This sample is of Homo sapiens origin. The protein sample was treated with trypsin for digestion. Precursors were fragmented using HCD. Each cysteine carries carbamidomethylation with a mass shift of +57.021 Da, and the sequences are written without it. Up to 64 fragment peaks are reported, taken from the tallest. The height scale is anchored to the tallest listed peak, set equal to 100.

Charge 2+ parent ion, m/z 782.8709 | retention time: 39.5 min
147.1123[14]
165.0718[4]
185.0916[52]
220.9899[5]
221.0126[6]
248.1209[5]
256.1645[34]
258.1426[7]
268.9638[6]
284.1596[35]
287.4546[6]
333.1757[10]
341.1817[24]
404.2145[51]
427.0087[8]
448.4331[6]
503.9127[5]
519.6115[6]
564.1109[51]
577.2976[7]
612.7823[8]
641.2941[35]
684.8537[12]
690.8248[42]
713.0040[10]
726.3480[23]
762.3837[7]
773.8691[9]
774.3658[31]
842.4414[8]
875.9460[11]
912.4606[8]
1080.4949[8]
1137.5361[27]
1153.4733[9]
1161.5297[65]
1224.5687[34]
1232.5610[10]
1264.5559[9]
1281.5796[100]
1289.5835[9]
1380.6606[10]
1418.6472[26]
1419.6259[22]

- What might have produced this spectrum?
  [+42.0106]-AAVGSGGYARNDAGEK (0.99)

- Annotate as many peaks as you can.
  y1 147.1123 | b2 185.0916 | a3 256.1645 | y2-H2O 258.1426 | b3 284.1596 | y3 333.1757 | b4 341.1817 | y4 404.2145 | y12 2+ 612.7823 | y13 2+ 641.2941 | y14 2+ 690.8248 | y15 2+ 726.3480 | p-H2O 2+ 773.8691 | p-NH3 2+ 774.3658 | y10 1080.4949 | y11 1137.5361 | b12 1161.5297 | y12 1224.5687 | b13 1232.5610 | y13-NH3 1264.5559 | y13 1281.5796 | b14 1289.5835 | y14 1380.6606